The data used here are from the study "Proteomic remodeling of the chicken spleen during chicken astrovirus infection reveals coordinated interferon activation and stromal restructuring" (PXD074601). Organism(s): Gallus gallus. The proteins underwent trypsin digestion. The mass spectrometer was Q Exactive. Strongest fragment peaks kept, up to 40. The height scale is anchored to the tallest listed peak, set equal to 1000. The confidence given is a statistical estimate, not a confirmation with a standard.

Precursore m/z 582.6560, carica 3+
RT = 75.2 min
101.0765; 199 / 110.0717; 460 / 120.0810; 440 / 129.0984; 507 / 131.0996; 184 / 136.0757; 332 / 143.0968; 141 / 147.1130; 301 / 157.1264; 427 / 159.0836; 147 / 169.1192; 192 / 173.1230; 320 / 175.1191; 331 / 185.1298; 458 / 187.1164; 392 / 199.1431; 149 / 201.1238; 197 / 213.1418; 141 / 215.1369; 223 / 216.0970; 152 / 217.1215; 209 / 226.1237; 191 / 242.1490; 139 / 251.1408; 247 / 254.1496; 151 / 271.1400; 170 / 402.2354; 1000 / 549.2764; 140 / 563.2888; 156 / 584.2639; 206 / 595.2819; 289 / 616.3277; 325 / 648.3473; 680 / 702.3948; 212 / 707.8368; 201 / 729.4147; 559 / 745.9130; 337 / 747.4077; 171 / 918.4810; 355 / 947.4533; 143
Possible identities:
- LHSGPGVVGNVLVDPSAK | highly likely
Matched intensity: 37%
Protein match: mannose-1-phosphate guanylyltransferase (GMPPB, A0A8V1ACT2)
Protein's organism: Gallus gallus
Order not shown by the fragments: L1-G6, V8-N10, V13-D14, P15-A17
Peak annotations:
- 147.1130: y1
- 402.2354: y4
- 616.3277: y6
- 729.4147: y7
- 549.2764: b6
- 648.3473: b7
- 918.4810: b10
- 201.1238: y2-NH3
- 254.1496: int PGV
- 271.1400: int VGN
- 110.0717: immonium H